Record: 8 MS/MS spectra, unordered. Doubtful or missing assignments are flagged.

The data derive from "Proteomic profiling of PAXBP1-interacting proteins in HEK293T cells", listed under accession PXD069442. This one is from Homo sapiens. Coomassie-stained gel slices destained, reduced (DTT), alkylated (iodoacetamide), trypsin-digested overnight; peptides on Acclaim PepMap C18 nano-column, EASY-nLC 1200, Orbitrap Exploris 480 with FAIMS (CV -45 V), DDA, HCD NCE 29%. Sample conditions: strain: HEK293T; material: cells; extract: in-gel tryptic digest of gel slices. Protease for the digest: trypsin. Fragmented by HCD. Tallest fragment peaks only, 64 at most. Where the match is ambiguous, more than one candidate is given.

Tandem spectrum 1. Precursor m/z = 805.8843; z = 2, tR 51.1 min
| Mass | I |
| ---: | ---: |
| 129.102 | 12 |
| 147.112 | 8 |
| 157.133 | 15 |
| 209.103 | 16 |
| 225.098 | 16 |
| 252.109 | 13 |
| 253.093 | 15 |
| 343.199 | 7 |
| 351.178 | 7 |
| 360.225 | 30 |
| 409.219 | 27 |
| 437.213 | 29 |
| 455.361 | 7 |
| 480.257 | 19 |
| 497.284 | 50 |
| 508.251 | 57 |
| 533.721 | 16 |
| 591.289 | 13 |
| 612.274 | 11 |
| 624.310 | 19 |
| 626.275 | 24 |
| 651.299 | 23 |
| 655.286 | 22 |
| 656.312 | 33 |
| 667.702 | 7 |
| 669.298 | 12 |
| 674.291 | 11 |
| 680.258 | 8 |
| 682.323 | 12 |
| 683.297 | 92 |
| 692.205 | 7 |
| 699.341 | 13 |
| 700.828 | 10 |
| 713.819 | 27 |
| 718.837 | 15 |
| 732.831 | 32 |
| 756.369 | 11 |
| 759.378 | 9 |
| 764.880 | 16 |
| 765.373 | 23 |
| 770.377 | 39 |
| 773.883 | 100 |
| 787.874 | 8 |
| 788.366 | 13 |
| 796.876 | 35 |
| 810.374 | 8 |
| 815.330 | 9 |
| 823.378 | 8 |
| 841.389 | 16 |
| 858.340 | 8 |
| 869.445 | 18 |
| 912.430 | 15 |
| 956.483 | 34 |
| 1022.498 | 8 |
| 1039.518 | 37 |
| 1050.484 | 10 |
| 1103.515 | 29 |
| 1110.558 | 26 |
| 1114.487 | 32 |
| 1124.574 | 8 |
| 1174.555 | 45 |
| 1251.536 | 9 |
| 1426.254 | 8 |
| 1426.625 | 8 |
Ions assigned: y1 at 147.112 | y3 at 360.225 | y4 at 497.284 | y6 at 699.341 | y7 at 770.377 | y8 at 869.445 | y9 at 956.483 | y10 at 1103.515 | y11 at 1174.555 | y12^2 at 656.312 | y13 at 1426.625 | y13^2 at 713.819 | b4 at 437.213 | b5 at 508.251 | b6 at 655.286 | b8 at 841.389 | b9 at 912.430 | b11 at 1114.487 | b12 at 1251.536 | b12^2 at 626.275 | b13^2 at 683.297 | b14^2 at 732.831 | y1-H2O at 129.102 | y3-NH3 at 343.199 | y4-NH3 at 480.257 | y6-NH3 at 682.323 | y10-CH4SO at 1039.518 | y11-CH4SO at 1110.558 | y12-CH4SO^2 at 624.310 | b6-CH4SO at 591.289 | b8-H2O at 823.378 | b11-CH4SO at 1050.484 | b13-H2O^2 at 674.291 | a2 at 157.133 | a4 at 409.219 | precursor-CH4SO^2 at 773.883 | precursor-H2O^2 at 796.876 | internal HA at 209.103 | internal DH-CO at 225.098 | internal HN at 252.109 | internal DH at 253.093 | internal HNV at 351.178
Peptide candidates:
#1 ALDHAM[+15.9949]SVASDHNVK, 99%
Modified residues: oxidation on M6

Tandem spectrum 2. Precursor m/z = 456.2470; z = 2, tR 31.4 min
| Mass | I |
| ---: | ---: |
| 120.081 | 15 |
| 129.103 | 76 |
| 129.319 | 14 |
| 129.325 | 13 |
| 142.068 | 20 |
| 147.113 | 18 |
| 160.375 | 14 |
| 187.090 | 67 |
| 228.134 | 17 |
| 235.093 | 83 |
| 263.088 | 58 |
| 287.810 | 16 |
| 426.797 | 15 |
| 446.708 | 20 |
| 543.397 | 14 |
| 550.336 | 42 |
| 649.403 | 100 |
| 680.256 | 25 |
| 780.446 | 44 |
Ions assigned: y1 at 147.113 | y5 at 550.336 | y6 at 649.403 | y7 at 780.446 | b2 at 263.088 | y1-H2O at 129.103 | a2 at 235.093 | internal VAG at 228.134 | imm(F) at 120.081
Peptide candidates:
#1 MMVAGFKK, 90%
Modified residues: none

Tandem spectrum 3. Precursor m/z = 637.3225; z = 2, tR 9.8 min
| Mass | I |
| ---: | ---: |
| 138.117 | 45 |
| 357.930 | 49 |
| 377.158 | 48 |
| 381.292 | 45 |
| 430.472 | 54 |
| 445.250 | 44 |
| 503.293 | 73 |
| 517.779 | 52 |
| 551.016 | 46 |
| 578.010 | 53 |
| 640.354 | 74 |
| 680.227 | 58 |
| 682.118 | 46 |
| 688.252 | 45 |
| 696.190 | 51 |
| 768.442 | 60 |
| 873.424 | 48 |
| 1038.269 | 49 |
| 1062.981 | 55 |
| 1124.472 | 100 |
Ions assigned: y4 at 503.293 | y5 at 640.354 | y6 at 768.442 | y8^2 at 517.779 | b3 at 377.158
Peptide candidates:
#1 [-17.0265]-QQHEKHLQSR, 99%
Modified residues: cyclisation to pyroglutamate on the N-terminus

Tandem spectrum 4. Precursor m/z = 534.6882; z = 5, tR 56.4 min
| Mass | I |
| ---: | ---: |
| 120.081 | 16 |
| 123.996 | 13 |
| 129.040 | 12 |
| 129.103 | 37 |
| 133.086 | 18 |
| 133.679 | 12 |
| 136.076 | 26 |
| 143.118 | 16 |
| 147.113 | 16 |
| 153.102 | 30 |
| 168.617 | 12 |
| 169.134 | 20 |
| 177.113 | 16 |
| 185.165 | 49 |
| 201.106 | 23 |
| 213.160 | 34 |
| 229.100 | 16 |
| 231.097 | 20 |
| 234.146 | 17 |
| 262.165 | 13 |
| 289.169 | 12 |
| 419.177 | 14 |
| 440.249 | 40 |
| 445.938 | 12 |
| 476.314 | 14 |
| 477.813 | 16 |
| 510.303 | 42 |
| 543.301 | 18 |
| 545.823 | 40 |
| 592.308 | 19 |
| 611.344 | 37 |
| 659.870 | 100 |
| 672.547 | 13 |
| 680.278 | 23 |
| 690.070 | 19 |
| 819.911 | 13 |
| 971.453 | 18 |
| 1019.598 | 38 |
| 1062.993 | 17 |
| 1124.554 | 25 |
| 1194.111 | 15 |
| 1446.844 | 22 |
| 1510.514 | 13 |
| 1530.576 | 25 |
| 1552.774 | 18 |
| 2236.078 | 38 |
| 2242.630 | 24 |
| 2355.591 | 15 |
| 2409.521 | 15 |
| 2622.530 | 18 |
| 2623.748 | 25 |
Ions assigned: y1 at 147.113 | y2 at 234.146 | y10 at 1019.598 | y10^2 at 510.303 | y11^2 at 545.823 | y12^2 at 611.344 | y13^2 at 659.870 | y13^3 at 440.249 | b2 at 213.160 | b12^2 at 592.308 | y1-H2O at 129.103 | a2 at 185.165
Peptide candidates:
#1 IVAERPGTNSTGPAPMAPPRAPGPLSK, 90%
Modified residues: none

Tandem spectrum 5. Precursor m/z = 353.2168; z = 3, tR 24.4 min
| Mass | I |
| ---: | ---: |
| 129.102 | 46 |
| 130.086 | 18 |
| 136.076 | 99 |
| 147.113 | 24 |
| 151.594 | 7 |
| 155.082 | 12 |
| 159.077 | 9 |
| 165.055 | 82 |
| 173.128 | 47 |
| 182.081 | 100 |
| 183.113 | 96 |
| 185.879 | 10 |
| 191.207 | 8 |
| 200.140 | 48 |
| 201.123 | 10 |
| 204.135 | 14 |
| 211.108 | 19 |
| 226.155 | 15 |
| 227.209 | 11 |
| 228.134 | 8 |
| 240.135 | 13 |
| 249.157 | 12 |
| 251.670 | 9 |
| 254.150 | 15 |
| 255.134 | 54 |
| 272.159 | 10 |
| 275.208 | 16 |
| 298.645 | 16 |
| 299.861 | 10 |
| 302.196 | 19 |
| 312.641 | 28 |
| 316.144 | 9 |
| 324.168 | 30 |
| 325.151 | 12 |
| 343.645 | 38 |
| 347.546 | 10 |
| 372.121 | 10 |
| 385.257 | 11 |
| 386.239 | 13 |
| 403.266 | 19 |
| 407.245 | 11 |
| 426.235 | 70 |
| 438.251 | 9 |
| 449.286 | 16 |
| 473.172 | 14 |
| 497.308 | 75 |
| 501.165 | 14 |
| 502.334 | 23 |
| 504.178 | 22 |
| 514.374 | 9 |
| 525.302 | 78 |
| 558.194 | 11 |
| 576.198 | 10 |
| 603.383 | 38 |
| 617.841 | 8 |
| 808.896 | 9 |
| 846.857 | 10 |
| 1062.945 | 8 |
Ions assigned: y1 at 147.113 | y2 at 275.208 | y3 at 403.266 | y4 at 502.334 | y4^2 at 251.670 | y5 at 603.383 | y5^2 at 302.196 | b2 at 228.134 | y1-H2O at 129.102 | y1-NH3 at 130.086 | y3-H2O at 385.257 | y3-NH3 at 386.239 | y7-NH3^2 at 407.245 | b2-NH3 at 211.108 | b3-H2O at 324.168 | b3-NH3 at 325.151 | a2 at 200.140 | precursor-NH3^3 at 347.546
Peptide candidates:
#1 QVNITVQKK, 98%
Modified residues: none

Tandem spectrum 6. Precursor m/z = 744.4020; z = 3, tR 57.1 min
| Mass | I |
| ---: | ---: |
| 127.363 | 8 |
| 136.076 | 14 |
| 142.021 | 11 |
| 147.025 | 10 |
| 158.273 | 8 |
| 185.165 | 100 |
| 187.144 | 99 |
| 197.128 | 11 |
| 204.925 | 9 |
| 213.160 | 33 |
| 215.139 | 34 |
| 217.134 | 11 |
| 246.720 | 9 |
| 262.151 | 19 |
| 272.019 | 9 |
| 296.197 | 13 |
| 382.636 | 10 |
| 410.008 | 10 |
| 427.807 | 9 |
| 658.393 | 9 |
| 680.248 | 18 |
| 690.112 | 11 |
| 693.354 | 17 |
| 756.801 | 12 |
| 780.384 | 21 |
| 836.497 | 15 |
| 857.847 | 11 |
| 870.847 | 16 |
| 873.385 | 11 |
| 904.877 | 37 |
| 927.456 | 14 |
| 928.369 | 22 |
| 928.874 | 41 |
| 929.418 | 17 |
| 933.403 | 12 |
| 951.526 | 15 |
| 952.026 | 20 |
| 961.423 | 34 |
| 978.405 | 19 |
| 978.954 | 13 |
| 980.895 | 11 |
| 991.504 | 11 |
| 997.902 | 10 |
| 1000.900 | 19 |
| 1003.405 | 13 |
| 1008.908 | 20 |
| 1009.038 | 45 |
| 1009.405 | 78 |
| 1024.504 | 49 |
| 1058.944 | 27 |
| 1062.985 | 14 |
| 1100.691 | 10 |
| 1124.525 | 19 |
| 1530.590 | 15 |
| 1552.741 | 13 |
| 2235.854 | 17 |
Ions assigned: no assignments
Peptide candidates: no confident match

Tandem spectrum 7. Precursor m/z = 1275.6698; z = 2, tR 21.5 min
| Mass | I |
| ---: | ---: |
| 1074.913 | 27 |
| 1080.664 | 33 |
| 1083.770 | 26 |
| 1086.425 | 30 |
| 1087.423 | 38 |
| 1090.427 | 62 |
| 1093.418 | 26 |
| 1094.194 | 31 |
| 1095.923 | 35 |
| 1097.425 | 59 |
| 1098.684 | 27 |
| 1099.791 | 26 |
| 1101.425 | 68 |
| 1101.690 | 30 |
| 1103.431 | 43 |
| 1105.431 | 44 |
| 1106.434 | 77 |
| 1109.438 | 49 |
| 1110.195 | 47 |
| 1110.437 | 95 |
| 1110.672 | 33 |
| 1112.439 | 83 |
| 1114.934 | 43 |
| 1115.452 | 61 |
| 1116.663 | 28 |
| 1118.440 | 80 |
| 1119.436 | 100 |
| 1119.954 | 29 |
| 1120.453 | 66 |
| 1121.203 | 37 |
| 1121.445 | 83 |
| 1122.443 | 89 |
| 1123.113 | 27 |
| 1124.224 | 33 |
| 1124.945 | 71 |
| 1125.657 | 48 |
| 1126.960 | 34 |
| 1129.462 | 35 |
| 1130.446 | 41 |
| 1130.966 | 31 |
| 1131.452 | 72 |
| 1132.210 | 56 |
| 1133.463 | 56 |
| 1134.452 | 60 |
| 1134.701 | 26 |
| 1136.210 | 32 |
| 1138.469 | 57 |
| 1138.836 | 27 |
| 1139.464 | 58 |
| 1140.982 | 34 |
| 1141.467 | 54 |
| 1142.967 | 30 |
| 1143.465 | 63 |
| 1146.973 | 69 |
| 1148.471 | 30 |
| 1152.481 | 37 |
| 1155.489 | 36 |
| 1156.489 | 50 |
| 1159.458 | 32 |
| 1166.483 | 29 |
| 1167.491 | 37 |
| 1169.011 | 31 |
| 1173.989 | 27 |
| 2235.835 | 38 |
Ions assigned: no assignments
Peptide candidates: unknown

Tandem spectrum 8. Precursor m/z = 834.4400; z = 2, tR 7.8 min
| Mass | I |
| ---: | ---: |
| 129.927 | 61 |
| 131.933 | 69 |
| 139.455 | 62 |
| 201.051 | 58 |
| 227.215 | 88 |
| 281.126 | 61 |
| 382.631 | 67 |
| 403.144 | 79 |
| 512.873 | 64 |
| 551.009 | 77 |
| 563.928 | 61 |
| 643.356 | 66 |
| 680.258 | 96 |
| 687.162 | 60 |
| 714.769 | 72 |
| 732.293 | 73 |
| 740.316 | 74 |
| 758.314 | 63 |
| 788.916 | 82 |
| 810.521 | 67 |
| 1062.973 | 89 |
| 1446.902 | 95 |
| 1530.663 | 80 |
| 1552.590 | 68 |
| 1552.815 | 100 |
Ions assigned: no assignments
Peptide candidates: unassigned